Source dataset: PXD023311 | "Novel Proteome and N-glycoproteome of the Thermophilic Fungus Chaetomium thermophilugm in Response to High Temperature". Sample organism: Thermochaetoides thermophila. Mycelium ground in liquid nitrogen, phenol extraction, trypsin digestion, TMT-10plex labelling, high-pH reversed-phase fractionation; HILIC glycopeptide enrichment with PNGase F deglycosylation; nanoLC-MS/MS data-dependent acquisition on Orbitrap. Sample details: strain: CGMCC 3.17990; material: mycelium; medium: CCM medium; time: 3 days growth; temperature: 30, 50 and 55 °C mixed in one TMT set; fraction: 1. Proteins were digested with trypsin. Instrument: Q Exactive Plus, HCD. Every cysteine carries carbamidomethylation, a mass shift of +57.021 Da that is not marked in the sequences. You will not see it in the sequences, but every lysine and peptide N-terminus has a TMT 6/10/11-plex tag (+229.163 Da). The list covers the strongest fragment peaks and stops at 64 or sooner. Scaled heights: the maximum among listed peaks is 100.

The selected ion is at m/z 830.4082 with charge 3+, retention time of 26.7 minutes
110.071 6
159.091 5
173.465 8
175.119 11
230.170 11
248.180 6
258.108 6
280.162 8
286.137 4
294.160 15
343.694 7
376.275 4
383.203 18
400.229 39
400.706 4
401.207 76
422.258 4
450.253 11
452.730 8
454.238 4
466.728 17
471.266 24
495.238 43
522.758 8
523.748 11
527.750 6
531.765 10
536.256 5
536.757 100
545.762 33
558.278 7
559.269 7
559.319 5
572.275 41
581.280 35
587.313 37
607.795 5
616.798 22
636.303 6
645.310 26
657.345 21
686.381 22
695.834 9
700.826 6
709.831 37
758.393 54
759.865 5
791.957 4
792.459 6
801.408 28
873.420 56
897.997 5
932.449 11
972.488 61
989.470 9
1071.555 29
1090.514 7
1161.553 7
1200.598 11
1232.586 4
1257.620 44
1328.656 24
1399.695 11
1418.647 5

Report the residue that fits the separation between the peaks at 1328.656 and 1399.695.
With a residue mass of 71.037, alanine (A) matches the gap of 71.039.

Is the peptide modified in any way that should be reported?
None.

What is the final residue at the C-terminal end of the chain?
R = arginine.

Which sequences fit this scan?
GYHVDMGTAAGEVVDTWAPGAR
Est. probability: 99%
Lower-ranked matches: nothing close

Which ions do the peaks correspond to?
y1 175.119, y4 400.229, y5 471.266, y6 657.345, y7 758.393, y8 873.420, y9 972.488, y10 1071.555, y11 1200.598, y12 1257.620, y13 1328.656, y14 1399.695, b2 450.253, b3 587.313, b3++ 294.160, b4 686.381, b4++ 343.694, b5 801.408, b5++ 401.207, b6 932.449, b6++ 466.728, b7 989.470, b7++ 495.238, b8 1090.514, b8++ 545.762, b9 1161.553, b9++ 581.280, b10 1232.586, b10++ 616.798, b11++ 645.310, b12 1418.647, b12++ 709.831, y4-NH3 383.203, y5-NH3 454.238, b8-H2O++ 536.757, b9-H2O++ 572.275, b10-H2O++ 607.795, b11-H2O++ 636.303, b12-H2O++ 700.826, a2 422.258, a3 559.319, internal AGE 258.108, internal GEV 286.137, imm H 110.071, imm W 159.091, tag ion 230.170

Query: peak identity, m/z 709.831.
m/z 709.831: b12++, the first 12 residues (GYHVDMGTAAGE), charge 2+.